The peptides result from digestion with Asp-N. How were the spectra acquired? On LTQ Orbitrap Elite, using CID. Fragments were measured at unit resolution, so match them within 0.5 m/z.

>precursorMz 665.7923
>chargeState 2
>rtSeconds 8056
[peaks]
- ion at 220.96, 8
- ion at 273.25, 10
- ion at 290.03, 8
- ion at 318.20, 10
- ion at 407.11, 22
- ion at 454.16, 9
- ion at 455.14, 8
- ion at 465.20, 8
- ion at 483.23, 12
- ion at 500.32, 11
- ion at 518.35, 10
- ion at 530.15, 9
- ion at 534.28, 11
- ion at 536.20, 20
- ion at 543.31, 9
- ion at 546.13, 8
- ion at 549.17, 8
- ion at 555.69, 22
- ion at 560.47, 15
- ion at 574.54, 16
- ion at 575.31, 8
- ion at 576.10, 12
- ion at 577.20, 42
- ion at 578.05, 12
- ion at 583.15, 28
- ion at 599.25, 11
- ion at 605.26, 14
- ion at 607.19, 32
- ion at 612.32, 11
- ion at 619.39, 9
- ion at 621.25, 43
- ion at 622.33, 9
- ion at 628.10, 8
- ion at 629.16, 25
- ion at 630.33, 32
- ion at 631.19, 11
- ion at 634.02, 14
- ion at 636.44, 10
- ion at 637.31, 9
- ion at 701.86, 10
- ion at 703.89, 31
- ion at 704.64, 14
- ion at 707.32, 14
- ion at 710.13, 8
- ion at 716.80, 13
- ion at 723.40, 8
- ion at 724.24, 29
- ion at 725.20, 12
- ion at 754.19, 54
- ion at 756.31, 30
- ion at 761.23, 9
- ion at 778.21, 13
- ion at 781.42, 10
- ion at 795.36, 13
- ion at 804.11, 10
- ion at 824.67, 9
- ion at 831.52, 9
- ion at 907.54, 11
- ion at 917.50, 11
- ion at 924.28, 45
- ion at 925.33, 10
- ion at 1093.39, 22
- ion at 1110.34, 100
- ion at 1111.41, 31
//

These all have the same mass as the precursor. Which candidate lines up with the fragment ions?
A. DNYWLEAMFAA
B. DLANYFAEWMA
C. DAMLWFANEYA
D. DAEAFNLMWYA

Final answer: B, DLANYFAEWMA.

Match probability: 0.99
Fragment annotation: b9 (1110.34) | y6 (754.19) | b8 (924.28) | b5 (577.20) | y5 (607.19) | b9 13C (1111.41) | b6 (724.24) | y3 (407.11) | b9-NH3 (1093.39) | y4 (536.20) | b6-NH3 (707.32) | b7-NH3 (778.21) | b7 (795.36) | b5 13C (578.05) | b6 13C (725.20) | b8 13C (925.33) | a5 (549.17) | y2 (220.96)